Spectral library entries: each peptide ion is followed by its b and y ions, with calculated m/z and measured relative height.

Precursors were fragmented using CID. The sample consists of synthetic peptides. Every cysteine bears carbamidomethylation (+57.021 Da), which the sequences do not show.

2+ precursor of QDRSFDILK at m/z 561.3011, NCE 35
244.093 2 b2
260.197 13 y2
317.651 1 b5++
361.708 2 y6++
373.281 57 y3
375.164 13 b6++
400.194 2 b3
431.706 11 b7++
439.758 33 y7++
487.226 3 b4
488.308 11 y4
497.272 4 y8++
634.294 3 b5
635.376 5 y5
722.408 3 y6
749.321 100 b6
862.405 46 b7
878.509 5 y7
975.489 53 b8
993.536 6 y8

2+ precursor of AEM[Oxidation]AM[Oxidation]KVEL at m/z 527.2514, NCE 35
201.087 2 b2
261.145 8 y2
348.122 3 b3
397.183 8 b7++
419.159 2 b4
427.212 9 y7++
461.704 100 b8++
488.308 4 y4
491.733 5 y8++
566.195 7 b5
635.343 3 y5
694.290 5 b6
706.380 6 y6
793.358 44 b7
853.416 5 y7
922.401 17 b8

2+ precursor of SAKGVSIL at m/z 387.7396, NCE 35
132.102 27 y1
159.076 7 b2
245.186 5 y2
287.171 3 b3
308.705 9 y6++
322.192 7 b7++
332.218 10 y3
443.261 20 b5
488.308 2 y5
530.293 12 b6
616.403 20 y6
643.377 100 b7

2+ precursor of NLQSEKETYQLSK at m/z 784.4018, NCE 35
228.134 3 b2
234.145 11 y2
347.229 21 y3
356.193 23 b3
443.225 6 b4
465.730 2 b8++
475.287 14 y4
498.772 3 y8++
547.262 2 b9++
563.293 1 y9++
572.267 7 b5
606.809 6 y10++
611.291 6 b10++
638.351 23 y5
667.833 9 b11++
670.838 52 y11++
700.362 4 b6
711.349 4 b12++
727.380 46 y12++
739.398 47 y6
829.405 20 b7
868.441 65 y7
930.453 15 b8
996.536 71 y8
1093.516 15 b9
1125.579 28 y9
1212.611 100 y10
1221.575 21 b10
1334.659 24 b11
1340.669 26 y11
1421.691 9 b12